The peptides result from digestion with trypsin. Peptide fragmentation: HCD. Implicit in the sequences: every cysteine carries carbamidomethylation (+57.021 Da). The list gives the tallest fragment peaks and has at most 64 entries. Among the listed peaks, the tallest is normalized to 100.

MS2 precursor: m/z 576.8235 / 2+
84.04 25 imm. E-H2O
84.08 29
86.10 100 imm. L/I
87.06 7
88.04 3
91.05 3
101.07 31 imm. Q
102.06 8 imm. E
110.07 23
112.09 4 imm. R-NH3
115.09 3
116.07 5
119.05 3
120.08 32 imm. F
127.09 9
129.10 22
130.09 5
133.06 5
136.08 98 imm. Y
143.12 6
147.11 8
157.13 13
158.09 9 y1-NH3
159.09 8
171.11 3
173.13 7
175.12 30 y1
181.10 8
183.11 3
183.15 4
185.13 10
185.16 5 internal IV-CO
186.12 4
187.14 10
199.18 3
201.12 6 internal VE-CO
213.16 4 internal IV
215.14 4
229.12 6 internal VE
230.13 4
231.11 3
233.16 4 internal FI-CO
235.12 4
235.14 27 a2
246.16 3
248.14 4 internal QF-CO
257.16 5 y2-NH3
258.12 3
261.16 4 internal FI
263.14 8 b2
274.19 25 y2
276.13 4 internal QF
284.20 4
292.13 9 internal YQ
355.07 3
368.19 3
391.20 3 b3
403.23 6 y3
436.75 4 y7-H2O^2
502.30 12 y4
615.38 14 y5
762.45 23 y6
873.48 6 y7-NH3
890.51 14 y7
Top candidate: VYQFIVEVR
Certainty: 99%
Mods: none; Calculated mass: 1151.6339 Da; Mass error: -1.3 ppm; Share of listed intensity explained: 69%; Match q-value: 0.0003; Observed mass: 1151.632 Da; Order taken from the database: V1-Y2